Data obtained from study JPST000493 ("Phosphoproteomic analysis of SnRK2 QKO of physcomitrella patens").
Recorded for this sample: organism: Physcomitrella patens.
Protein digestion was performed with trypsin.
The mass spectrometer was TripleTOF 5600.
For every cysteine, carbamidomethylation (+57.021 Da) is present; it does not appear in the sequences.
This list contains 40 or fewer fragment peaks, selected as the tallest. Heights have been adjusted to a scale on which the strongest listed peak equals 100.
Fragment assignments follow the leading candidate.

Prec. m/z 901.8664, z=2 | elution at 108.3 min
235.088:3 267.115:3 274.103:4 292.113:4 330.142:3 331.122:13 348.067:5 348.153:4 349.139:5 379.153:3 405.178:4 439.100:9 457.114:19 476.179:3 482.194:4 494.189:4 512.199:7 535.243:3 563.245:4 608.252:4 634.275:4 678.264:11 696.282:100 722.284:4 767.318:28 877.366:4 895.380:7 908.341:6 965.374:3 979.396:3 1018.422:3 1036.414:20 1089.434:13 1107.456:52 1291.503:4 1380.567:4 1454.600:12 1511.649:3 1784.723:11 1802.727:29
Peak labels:
235.088,y2
267.115,a2
274.103,y3-H2O
292.113,y3
330.142,int. PSY-H2O
331.122,y4-H2O
348.153,int. PSY
349.139,y4
405.178,int. PSYG
494.189,y5-H2O
512.199,y5
563.245,int. PSYGGT
608.252,b6
678.264,y7-H2O
696.282,y7
722.284,b8
767.318,y8
877.366,y10-H2O
895.380,y10
908.341,b10
965.374,b11
1018.422,b12-H2O
1036.414,b12
1089.434,b13-H2O
1107.456,b13
1380.567,y17
1454.600,b16
1511.649,b17
1802.727,p
Matches:
1. MYQGGAGGGEGAAPSYGGTD (confidence 99%)
Chemical formula: C74H107N21O30S | Monoisotopic mass: 1801.7213 Da | Cleavage: one end was not made by the enzyme